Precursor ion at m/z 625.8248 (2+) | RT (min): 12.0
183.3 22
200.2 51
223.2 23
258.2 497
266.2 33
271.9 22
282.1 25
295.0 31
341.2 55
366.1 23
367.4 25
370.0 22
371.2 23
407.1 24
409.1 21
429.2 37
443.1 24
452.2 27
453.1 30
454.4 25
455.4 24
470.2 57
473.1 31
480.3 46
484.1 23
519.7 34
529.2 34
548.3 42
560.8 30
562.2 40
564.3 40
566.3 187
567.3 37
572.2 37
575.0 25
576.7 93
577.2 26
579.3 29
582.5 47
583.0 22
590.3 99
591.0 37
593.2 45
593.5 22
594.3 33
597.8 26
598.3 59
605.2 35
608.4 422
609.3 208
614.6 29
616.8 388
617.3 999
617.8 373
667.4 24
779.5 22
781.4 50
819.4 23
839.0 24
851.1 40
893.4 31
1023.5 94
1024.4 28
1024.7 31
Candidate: QVLESQPQHGK - 98%
PTMs: none; Formula: C53H87N17O18; Theoretical neutral mass: 1249.6415 Da; Error: -5.2 ppm; Intensity explained: 17%; Source protein: Cysteinyl-tRNA ligase anticodon binding domain-containing protein (AB1Y20_007417, A0AB34IW13); Residues: 418-428
Ions assigned:
183.3 22 ?
200.2 51 ?
223.2 23 ?
258.2 497 ?
266.2 33 ?
271.9 22 ?
282.1 25 ?
295.0 31 ?
341.2 55 ?
366.1 23 ?
367.4 25 ?
370.0 22 ?
371.2 23 ?
407.1 24 ?
409.1 21 ?
429.2 37 ?
443.1 24 ?
452.2 27 ?
453.1 30 ?
454.4 25 ?
455.4 24 ?
470.2 57 b4
473.1 31 ?
480.3 46 ?
484.1 23 ?
519.7 34 ?
529.2 34 ?
548.3 42 ?
560.8 30 ?
562.2 40 ?
564.3 40 ?
566.3 187 y5
567.3 37 y5 iso1
572.2 37 ?
575.0 25 ?
576.7 93 ?
577.2 26 ?
579.3 29 ?
582.5 47 ?
583.0 22 ?
590.3 99 ?
591.0 37 ?
593.2 45 ?
593.5 22 ?
594.3 33 ?
597.8 26 ?
598.3 59 ?
605.2 35 ?
608.4 422 ?
609.3 208 ?
614.6 29 ?
616.8 388 p-H2O 2+
617.3 999 ?
617.8 373 ?
667.4 24 b6-H2O
779.5 22 ?
781.4 50 y7
819.4 23 ?
839.0 24 ?
851.1 40 ?
893.4 31 ?
1023.5 94 y9
1024.4 28 y9 iso1
1024.7 31 ?

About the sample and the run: The biological material was derived from Prymnesium parvum. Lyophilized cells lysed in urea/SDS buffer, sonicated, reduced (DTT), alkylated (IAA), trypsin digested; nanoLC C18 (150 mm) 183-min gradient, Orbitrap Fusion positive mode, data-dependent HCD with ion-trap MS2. Sample conditions: strain: 12B1; material: lyophilized cell pellet; extract: tryptic peptides (urea/SDS lysate). The digesting enzyme was trypsin. Fragment spectra were generated by CID and measured on Orbitrap Fusion. Fragment masses are of low resolution, good to about 0.5 m/z.